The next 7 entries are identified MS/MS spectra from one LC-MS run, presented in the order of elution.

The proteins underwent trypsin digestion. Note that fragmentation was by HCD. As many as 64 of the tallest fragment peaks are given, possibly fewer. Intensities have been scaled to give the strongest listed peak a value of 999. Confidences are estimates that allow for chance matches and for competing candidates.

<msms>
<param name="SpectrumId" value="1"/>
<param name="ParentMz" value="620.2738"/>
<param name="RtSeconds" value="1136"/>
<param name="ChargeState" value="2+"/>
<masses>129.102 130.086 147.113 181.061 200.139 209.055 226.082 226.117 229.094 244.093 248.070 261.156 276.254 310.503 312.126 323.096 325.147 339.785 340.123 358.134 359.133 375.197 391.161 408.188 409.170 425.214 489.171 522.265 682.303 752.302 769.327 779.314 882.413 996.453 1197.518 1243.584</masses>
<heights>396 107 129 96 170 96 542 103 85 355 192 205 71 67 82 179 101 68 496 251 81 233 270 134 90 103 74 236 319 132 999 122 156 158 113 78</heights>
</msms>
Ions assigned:
* 147.11 = y1
* 261.16 = y2
* 375.20 = y3
* 522.27 = y4
* 682.30 = y5
* 769.33 = y6
* 882.41 = y7
* 996.45 = y8
* 244.09 = b2
* 358.13 = b3
* 129.10 = y1-H2O
* 130.09 = y1-NH3
* 752.30 = y6-NH3
* 226.08 = b2-H2O
* 340.12 = b3-H2O
* 229.09 = int. NN
* 248.07 = int. SC[+57.0215]
Match: ENNISC[+57.0215]FNNK [firm, 99%]
Precursor neutral mass: 1238.533 Da | Residues the ladder does not order: E1-N2

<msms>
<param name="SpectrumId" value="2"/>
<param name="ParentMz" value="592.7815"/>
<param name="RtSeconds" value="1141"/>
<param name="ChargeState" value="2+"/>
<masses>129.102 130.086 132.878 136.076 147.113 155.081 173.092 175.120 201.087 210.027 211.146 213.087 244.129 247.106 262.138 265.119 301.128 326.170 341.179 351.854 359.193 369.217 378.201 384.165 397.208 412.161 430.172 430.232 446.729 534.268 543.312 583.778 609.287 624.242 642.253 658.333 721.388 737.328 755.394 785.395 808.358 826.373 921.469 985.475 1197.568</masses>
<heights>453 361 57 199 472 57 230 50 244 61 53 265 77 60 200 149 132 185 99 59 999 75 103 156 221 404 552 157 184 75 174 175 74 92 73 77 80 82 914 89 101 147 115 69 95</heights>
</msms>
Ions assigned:
* 147.11 = y1
* 262.14 = y2
* 359.19 = y3
* 430.23 = y4
* 543.31 = y5
* 658.33 = y6
* 755.39 = y7
* 378.20 = y7²⁺
* 446.73 = y8²⁺
* 430.17 = b3
* 642.25 = b5
* 826.37 = b7
* 129.10 = y1-H2O
* 130.09 = y1-NH3
* 244.13 = y2-H2O
* 341.18 = y3-H2O
* 412.16 = b3-H2O
* 624.24 = b5-H2O
* 737.33 = b6-H2O
* 808.36 = b7-H2O
* 265.12 = a2
* 583.78 = precursor-H2O²⁺
* 213.09 = int. PD
* 301.13 = int. YH
* 326.17 = int. PDI
* 397.21 = int. PDIA
* 609.29 = int. PDIAPD
* 136.08 = Y immonium
Match: EYHPDIAPDK [firm, 99%]
Precursor neutral mass: 1183.548 Da | Residues the ladder does not order: E1-Y2

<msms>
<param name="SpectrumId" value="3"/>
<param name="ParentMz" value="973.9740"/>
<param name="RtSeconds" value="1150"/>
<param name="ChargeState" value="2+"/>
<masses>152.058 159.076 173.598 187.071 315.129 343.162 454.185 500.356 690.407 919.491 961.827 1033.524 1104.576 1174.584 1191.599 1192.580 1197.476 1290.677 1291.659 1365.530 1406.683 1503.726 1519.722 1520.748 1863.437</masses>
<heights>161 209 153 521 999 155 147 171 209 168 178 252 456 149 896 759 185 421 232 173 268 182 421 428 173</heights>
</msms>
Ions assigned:
* 690.41 = y6
* 1033.52 = y9
* 1104.58 = y10
* 1191.60 = y11
* 1290.68 = y12
* 1519.72 = y14
* 187.07 = b2
* 315.13 = b3
* 1174.58 = y11-NH3
* 159.08 = a2
* 343.16 = int. LND
Match: GEQLNDVSADNNTSNKLK [good, 90%]
Precursor neutral mass: 1945.933 Da | Residues the ladder does not order: G1-E2, N5-D6, D10-N12, T13-K18

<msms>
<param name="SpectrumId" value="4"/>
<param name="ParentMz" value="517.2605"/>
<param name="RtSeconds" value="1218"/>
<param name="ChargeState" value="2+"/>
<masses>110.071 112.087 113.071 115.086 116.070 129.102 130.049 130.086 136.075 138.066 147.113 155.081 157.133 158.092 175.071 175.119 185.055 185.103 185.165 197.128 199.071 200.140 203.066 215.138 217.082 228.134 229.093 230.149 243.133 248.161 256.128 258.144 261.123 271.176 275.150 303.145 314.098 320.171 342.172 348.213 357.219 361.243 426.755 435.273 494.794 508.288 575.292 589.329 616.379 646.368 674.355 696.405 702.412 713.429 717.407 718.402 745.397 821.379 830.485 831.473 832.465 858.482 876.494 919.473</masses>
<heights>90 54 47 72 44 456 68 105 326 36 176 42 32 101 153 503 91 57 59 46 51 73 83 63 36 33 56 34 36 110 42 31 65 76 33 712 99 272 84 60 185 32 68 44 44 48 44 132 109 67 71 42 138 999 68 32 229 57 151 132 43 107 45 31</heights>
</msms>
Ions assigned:
* 147.11 = y1
* 248.16 = y2
* 361.24 = y3
* 589.33 = y5
* 702.41 = y6
* 203.07 = b2
* 129.10 = y1-H2O
* 130.09 = y1-NH3
* 230.15 = y2-H2O
* 185.06 = b2-H2O
* 314.10 = b3-H2O
* 175.07 = a2
Match: DSEINNITK [firm, 99%]
Precursor neutral mass: 1032.506 Da | Residues the ladder does not order: D1-S2

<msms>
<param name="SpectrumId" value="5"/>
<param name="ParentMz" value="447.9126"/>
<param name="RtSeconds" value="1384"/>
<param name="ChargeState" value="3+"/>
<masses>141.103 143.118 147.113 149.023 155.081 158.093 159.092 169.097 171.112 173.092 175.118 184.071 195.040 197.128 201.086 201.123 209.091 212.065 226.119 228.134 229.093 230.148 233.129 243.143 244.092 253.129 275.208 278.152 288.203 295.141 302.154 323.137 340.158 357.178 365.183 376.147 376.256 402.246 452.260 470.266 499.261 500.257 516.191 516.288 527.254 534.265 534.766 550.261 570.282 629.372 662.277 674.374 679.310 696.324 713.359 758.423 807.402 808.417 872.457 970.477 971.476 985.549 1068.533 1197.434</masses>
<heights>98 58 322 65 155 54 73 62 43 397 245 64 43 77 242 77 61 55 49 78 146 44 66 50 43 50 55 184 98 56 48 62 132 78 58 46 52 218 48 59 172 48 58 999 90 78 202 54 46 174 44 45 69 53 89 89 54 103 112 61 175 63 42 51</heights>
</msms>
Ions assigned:
* 175.12 = y1
* 288.20 = y2
* 402.25 = y3
* 516.29 = y4
* 629.37 = y5
* 872.46 = y7
* 985.55 = y8
* 229.09 = b2
* 470.27 = b4
* 713.36 = b6
* 357.18 = b6²⁺
* 158.09 = y1-NH3
* 499.26 = y4-NH3
* 212.07 = b2-NH3
* 340.16 = b3-NH3
* 452.26 = b4-H2O
* 696.32 = b6-NH3
* 228.13 = int. LN
* 243.14 = int. NK
* 244.09 = int. NE
Match: NNKLNELNNLR [firm, 99%]
Precursor neutral mass: 1340.716 Da | Residues the ladder does not order: N5-E6

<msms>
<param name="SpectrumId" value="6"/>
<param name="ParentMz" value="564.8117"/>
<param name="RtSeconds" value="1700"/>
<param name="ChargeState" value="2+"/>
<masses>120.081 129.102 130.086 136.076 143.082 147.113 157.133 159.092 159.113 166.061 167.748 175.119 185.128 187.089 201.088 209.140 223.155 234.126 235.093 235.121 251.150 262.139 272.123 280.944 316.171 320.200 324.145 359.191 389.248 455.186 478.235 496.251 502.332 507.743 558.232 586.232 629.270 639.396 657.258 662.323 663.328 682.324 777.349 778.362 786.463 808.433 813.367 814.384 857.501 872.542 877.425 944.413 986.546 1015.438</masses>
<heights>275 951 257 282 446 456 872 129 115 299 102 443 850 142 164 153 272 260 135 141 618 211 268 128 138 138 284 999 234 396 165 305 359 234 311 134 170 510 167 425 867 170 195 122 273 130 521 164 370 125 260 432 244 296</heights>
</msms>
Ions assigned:
* 175.12 = y1
* 389.25 = y3
* 502.33 = y4
* 639.40 = y5
* 320.20 = y5²⁺
* 786.46 = y6
* 857.50 = y7
* 986.55 = y8
* 143.08 = b2
* 272.12 = b3
* 120.08 = F immonium
Match: AAEAFHILTR [firm, 99%]
Precursor neutral mass: 1127.609 Da | Residues the ladder does not order: L8-T9
Probably co-isolated: LAMMWHPDK (2+, m/z 564.77): y1 147.11, b2 185.13, y2 262.14, b3 316.17, y3 359.19, y4 496.25, y6 813.37, y7 944.41

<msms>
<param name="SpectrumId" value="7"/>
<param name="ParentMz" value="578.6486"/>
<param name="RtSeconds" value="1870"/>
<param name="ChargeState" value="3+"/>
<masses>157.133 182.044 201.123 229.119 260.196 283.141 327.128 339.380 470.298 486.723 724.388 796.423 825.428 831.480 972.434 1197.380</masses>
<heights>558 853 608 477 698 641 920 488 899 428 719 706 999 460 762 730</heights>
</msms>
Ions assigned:
* 260.20 = y2
* 724.39 = y6
* 825.43 = y7
* 229.12 = b2
* 470.30 = b4
* 796.42 = b8
* 201.12 = a2
* 327.13 = int. PGGD
Match: VEKIPGGDITDSYVLK [good, 90%]
Precursor neutral mass: 1732.924 Da | Residues the ladder does not order: V1-E2, K3-I4, P5-D8, D11-V14, L15-K16